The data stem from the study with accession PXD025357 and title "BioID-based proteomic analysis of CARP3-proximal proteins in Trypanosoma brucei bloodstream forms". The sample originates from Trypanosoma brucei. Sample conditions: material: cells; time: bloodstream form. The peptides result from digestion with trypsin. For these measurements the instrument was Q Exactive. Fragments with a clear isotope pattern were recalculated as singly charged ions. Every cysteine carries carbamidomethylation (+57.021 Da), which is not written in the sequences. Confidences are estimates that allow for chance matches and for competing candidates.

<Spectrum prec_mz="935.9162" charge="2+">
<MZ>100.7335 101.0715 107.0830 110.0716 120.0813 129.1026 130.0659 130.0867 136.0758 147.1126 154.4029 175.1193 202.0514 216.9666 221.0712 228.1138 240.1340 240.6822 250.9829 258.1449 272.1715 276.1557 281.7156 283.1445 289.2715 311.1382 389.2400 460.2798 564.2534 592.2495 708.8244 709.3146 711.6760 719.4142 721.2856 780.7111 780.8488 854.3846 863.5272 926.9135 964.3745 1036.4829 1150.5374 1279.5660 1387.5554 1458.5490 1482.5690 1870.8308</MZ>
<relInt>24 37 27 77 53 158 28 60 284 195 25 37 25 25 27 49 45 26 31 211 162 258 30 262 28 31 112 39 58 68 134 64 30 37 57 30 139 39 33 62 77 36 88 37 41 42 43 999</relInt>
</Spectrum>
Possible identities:
#1 YFSGHENEQW(diox)TAIEK, probable, 85%
Modified residues: dioxidation on W10
Molecular formula: C83H115N21O29
Bond coverage: 11 of 14
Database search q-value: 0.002
From protein: Variant surface glycoprotein MITAT 1.2 (P26332)
Residues: 326-340
Neutral mass: 1869.818 Da
Stretches of unproven order: S3-G4, Q9-T11
Fragment assignments:
101.0715 imm. Q
110.0716 imm. H
120.0813 imm. F
129.1026 y1-H2O
130.0867 y1-NH3
136.0758 imm. Y
147.1126 y1
258.1449 y2-H2O
276.1557 y2
283.1445 a2
311.1382 b2
389.2400 y3
460.2798 y4
564.2534 a5
592.2495 b5
708.8244 y11++
721.2856 b6
780.8488 y13++
854.3846 y14++
926.9135 precursor-H2O++
964.3745 b8
1036.4829 y8
1150.5374 y9
1279.5660 y10
1482.5690 b12
1870.8308 precursor